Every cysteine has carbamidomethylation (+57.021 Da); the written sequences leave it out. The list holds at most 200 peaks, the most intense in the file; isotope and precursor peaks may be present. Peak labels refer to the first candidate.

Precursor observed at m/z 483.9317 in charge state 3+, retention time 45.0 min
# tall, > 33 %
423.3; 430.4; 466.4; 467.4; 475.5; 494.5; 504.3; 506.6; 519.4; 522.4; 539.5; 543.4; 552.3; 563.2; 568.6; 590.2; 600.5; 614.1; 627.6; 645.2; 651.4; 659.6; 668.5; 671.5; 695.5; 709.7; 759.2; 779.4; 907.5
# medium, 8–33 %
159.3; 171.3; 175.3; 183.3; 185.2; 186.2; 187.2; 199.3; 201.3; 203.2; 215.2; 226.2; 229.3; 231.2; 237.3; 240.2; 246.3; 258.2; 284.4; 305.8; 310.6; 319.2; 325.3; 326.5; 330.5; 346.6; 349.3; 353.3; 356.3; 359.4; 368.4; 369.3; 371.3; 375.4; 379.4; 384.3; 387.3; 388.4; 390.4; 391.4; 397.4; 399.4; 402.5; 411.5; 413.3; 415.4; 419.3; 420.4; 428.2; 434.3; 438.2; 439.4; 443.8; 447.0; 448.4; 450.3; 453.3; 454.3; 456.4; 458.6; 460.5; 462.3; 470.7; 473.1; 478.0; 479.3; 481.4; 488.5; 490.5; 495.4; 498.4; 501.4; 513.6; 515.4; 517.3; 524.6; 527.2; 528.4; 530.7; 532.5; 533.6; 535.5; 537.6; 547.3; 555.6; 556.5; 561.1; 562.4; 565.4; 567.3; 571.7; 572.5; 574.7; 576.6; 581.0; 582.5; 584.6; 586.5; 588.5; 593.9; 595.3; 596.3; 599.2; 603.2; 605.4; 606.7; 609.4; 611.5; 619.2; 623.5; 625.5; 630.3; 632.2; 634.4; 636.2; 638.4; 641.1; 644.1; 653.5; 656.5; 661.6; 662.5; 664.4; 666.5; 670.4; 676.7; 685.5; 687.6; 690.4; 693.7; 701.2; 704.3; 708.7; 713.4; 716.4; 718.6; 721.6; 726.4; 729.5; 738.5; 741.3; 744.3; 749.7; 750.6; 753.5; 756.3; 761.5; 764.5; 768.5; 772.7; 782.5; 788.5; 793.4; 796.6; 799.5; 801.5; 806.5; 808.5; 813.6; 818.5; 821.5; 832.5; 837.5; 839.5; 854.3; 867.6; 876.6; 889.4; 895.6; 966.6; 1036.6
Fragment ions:
mz,ion
175.3,y1
246.3,y2
359.4,y3
430.4,y4
543.4,y5
671.5,y6
799.5,y7
237.3,b2
423.3,b4
522.4,b5
651.4,b6
779.4,b7
390.4,b7^2
907.5,b8
638.4,b12^2
504.3,b5-18
Peptide call: HVGEVEQQLALAR (99%)
Modified residues: none
Bonds covered: 10 of 12
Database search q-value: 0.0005
Taxon: Pogona vitticeps
Measured neutral mass: 1448.773 Da
Residues whose order the peaks leave open: H1-V2, G3-E4

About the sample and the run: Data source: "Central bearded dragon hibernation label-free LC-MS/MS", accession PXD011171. Material from Pogona vitticeps was analysed. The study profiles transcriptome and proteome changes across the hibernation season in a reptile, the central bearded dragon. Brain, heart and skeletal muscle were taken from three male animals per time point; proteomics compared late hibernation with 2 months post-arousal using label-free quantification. Tissue homogenized in RIPA buffer with protease inhibitors, trypsin digestion, nanoLC C18 60 min gradient, Orbitrap Fusion Lumos positive DDA, HCD with ion-trap MS2, label-free quantification, Mascot search. Proteins were proteolysed with trypsin. Mass spectrometer: Orbitrap Fusion Lumos. MS2 resolution: low (0.5 m/z tolerance).